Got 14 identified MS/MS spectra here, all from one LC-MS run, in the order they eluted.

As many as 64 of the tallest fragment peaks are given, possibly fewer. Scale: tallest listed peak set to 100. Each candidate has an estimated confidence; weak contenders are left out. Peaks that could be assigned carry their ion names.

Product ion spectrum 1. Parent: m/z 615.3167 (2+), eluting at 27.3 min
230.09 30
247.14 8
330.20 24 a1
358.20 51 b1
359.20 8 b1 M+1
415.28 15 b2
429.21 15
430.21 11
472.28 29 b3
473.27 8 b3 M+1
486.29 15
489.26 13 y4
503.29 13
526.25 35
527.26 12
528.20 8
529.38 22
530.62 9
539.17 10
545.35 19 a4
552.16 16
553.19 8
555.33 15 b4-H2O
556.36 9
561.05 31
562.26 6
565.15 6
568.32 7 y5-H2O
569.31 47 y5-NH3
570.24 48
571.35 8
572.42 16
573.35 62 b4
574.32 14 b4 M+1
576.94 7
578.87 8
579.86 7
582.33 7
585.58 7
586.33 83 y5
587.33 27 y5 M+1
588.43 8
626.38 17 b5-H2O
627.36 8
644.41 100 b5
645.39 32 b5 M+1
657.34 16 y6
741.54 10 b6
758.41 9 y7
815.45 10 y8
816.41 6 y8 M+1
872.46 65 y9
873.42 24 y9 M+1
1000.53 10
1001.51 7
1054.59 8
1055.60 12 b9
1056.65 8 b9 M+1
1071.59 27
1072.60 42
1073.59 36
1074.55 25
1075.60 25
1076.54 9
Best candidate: [TMT6plex]-QGGTAPPGC[Carbamidomethyl]R
Conf.: very strong, 99%

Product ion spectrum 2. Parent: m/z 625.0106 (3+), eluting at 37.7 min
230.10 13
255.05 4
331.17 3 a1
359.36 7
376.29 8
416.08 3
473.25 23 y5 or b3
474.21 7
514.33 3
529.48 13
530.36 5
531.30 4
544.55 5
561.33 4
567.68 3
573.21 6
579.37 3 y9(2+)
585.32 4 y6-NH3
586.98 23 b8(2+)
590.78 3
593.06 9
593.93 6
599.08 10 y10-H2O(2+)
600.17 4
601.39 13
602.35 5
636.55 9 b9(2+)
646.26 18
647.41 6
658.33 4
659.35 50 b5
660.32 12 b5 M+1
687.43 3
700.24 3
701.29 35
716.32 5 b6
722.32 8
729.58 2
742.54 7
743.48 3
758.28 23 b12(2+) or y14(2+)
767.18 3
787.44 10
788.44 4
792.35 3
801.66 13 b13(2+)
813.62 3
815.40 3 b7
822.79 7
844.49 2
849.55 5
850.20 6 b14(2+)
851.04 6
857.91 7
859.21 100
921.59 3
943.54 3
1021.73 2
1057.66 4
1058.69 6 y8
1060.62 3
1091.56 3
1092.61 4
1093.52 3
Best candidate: [TMT6plex]-EGGADGVK[TMT6plex]VEGGSPR
Conf.: very strong, 99%

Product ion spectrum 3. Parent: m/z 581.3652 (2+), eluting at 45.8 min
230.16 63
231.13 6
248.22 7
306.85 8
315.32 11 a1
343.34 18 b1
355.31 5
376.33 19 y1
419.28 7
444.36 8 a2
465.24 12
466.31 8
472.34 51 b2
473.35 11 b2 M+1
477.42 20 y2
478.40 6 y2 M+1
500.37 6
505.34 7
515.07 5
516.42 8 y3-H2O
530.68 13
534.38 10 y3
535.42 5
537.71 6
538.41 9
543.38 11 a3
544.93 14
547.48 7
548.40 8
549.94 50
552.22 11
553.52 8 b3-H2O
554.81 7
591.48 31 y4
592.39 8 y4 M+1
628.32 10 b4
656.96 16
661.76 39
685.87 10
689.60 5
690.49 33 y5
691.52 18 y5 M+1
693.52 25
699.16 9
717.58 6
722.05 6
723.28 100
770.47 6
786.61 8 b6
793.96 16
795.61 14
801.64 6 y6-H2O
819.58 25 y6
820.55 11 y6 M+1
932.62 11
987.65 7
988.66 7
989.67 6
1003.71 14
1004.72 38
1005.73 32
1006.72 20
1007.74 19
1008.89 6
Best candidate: [TMT6plex]-IEVGGTK[TMT6plex]
Conf.: very strong, 99%

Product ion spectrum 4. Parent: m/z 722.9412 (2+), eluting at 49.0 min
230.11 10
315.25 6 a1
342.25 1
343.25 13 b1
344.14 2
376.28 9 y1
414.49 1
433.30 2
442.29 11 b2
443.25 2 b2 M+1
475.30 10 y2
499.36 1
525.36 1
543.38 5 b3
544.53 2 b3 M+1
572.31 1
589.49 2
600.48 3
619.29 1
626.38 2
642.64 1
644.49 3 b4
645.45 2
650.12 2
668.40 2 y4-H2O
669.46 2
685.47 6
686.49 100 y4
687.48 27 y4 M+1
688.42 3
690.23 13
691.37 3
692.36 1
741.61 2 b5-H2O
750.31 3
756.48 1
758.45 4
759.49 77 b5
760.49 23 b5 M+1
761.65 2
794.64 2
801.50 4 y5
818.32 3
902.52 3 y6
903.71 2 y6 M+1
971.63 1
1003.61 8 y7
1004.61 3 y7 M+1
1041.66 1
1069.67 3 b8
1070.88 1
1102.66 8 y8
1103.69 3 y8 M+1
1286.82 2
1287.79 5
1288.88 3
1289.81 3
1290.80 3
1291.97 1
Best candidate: [TMT6plex]-IVTTDPNVK[TMT6plex]
Conf.: very strong, 99%

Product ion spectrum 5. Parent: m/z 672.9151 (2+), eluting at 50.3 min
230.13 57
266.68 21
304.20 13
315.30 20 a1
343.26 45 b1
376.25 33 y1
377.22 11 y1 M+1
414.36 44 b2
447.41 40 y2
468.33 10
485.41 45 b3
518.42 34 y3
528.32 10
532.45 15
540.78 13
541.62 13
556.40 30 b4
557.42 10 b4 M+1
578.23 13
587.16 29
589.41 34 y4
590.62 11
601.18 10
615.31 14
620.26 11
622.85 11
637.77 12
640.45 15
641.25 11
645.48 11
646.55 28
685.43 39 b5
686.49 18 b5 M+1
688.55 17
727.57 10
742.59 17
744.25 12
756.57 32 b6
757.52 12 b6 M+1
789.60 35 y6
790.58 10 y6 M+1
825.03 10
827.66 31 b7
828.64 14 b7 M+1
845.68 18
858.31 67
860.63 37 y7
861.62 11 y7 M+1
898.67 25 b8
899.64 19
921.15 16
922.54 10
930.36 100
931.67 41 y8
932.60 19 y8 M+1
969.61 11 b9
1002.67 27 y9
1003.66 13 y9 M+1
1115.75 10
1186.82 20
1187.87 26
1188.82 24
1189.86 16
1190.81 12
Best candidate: [TMT6plex]-LAAAEAAAAK[TMT6plex]
Conf.: very strong, 99%

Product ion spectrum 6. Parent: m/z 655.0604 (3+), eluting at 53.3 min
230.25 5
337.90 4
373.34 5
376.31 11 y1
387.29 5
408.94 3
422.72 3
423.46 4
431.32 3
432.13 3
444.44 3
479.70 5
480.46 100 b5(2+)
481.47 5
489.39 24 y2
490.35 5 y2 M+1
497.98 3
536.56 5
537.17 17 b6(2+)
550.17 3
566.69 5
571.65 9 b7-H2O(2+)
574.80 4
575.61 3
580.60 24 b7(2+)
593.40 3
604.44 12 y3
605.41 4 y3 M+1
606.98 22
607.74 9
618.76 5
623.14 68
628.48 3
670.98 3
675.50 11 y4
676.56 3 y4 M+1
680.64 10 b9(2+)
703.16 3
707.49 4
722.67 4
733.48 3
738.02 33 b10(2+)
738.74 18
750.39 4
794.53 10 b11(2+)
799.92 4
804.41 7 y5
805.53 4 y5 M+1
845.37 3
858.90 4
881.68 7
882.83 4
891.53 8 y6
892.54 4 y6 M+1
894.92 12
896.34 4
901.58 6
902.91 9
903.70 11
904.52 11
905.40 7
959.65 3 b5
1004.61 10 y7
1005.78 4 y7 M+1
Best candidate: [TMT6plex]-K[TMT6plex]SVADLSEADLK[TMT6plex]
Conf.: very strong, 99%

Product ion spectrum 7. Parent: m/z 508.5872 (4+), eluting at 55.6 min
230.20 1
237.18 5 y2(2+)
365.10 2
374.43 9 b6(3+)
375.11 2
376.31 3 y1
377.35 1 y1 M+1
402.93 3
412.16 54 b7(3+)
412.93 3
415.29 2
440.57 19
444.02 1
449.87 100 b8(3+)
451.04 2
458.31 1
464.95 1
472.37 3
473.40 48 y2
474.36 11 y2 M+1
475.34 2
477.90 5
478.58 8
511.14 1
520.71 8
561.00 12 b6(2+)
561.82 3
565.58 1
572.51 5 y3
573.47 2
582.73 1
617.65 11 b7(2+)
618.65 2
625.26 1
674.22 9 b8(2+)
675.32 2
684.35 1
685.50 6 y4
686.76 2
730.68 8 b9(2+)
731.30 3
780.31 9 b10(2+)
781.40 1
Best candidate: [TMT6plex]-K[TMT6plex]IEGPHLILVPK[TMT6plex]
Conf.: very strong, 99%

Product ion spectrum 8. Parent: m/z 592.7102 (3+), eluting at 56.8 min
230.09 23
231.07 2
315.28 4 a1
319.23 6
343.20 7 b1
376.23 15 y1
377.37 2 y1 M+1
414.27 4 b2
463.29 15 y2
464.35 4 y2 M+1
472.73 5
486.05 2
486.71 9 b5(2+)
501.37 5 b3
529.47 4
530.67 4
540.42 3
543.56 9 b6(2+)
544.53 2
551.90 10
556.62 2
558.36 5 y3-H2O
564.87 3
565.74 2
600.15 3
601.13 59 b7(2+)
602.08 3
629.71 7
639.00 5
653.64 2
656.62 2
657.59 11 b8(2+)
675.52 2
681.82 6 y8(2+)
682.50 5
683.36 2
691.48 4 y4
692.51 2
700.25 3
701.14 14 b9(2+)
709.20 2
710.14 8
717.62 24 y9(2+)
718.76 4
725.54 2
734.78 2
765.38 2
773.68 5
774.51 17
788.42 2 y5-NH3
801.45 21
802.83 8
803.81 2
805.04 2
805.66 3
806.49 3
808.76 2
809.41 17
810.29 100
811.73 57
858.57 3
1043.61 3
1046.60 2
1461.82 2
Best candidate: [TMT6plex]-LASLK[TMT6plex]NDISK[TMT6plex]
Conf.: very strong, 99%

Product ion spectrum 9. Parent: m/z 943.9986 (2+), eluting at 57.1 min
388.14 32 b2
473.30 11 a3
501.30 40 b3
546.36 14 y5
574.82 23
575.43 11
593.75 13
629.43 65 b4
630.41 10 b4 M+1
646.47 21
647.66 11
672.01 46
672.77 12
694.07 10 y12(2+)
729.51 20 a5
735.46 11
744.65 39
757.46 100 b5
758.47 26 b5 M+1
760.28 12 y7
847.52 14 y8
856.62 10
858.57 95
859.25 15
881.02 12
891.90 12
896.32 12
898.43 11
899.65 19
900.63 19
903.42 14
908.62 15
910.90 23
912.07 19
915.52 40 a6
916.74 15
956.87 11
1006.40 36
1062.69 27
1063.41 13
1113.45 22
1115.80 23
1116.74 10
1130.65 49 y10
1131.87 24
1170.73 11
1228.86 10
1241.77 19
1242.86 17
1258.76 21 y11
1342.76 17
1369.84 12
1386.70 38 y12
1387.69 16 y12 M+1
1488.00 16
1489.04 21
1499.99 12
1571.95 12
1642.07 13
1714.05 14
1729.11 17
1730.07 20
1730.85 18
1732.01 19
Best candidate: [TMT6plex]-SAIQQWPSTLGNEAR
Conf.: very strong, 98%

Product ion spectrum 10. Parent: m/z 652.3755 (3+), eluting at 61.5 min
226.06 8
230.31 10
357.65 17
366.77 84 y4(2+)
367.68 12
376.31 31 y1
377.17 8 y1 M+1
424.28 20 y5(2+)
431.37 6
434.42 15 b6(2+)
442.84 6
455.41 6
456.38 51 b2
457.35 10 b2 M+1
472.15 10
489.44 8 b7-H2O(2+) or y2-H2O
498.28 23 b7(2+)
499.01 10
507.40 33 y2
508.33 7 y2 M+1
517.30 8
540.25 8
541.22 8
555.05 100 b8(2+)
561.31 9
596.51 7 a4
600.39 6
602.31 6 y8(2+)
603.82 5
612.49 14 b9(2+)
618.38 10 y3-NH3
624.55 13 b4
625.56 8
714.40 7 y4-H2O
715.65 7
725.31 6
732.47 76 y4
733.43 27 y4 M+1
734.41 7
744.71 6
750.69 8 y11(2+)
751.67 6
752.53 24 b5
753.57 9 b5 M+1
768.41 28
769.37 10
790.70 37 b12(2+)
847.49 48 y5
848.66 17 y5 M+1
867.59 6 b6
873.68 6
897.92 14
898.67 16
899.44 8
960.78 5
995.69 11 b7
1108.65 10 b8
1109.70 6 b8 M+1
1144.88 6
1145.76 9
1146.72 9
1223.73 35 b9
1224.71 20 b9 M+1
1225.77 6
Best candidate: [TMT6plex]-LLPAQDQLDPQMK[TMT6plex]
Conf.: strong, 90%

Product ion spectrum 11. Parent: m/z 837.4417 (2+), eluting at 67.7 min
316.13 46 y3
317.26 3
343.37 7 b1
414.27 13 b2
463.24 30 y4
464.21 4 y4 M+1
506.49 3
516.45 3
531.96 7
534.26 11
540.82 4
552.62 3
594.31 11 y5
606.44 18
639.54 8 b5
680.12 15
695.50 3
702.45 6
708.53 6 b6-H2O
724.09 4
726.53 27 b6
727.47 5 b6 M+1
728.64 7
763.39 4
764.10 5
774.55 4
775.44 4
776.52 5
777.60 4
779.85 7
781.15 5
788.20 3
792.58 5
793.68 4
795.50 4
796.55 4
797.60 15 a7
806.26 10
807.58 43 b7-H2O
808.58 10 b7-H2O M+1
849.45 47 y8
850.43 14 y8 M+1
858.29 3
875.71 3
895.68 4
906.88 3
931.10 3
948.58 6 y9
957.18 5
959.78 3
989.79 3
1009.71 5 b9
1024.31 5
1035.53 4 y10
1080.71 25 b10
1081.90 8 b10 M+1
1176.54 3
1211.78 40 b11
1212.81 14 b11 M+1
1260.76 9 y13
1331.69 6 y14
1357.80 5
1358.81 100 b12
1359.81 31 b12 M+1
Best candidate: [TMT6plex]-IAPGASVPSAMFPAE
Conf.: very strong, 99%

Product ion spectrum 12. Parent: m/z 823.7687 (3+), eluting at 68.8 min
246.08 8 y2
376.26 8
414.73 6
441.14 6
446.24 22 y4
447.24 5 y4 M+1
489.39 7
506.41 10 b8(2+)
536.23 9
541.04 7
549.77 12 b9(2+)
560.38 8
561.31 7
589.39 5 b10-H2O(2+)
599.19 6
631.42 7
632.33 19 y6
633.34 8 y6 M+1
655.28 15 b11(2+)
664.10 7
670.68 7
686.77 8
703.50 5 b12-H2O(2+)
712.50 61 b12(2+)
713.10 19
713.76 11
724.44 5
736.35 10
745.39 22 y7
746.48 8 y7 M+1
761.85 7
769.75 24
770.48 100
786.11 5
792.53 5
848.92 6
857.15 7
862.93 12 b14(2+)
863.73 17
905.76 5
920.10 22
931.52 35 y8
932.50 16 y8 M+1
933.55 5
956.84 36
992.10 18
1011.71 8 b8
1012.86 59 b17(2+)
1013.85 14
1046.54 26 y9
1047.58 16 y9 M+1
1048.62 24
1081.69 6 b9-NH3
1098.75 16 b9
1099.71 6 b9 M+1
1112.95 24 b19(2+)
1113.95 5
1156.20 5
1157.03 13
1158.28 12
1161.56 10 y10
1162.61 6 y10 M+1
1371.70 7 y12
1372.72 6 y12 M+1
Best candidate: [TMT6plex]-SVRPASIASPLDDWLADAEAR
Conf.: very strong, 99%

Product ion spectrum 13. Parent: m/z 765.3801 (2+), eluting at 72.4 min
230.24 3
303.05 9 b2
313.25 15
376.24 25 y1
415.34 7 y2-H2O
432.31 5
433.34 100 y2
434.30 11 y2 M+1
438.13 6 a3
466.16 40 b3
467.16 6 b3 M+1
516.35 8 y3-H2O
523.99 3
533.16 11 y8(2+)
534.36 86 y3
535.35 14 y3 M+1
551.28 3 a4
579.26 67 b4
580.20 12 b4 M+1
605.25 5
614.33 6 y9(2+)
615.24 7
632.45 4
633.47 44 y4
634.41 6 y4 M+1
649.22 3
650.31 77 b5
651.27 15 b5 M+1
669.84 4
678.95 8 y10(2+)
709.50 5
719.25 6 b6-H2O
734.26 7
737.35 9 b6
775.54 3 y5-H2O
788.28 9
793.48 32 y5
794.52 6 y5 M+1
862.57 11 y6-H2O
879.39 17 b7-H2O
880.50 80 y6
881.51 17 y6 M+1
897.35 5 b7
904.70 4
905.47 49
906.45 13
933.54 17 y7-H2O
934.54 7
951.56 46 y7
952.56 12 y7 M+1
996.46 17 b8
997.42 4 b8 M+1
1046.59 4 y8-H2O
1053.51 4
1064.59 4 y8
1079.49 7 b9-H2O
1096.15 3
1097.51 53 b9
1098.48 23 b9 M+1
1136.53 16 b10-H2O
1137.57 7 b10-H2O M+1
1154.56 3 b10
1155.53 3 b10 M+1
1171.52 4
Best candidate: [Acetyl]-MEYIASC[Carbamidomethyl]VTGK[TMT6plex]
Conf.: very strong, 99%

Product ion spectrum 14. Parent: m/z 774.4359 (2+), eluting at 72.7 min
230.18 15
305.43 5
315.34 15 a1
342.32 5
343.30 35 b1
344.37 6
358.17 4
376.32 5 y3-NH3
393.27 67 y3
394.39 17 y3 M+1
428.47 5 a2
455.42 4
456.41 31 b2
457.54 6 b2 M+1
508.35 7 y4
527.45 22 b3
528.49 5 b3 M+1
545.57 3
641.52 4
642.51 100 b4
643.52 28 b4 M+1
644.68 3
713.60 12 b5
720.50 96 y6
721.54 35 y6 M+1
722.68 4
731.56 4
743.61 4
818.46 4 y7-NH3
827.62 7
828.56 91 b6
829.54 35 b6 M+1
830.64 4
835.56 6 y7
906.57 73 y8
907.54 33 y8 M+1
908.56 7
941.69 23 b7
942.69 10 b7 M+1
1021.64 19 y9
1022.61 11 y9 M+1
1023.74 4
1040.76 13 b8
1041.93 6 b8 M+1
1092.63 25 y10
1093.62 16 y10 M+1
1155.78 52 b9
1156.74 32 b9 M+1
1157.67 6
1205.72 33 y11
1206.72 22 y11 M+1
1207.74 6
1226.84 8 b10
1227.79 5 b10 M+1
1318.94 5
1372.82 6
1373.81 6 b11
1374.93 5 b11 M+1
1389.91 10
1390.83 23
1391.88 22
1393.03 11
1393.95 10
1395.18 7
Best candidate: [TMT6plex]-LLADADLVDAFR
Conf.: very strong, 99%

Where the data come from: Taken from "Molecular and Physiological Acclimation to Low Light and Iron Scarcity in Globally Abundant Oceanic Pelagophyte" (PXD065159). The sample analysed here came from Pelagomonas calceolata. Recorded for this sample: strain: CCMP1756; material: cells; medium: Aquil synthetic seawater; mixed conditions: iron replete, deplete and resupply at high and low light, day and night, plus pooled reference; fraction: 10. Digestion protease: trypsin. The fragmentation method was CID, and the measurements were made on LTQ Orbitrap Velos. Fragment tolerance: 0.5 m/z.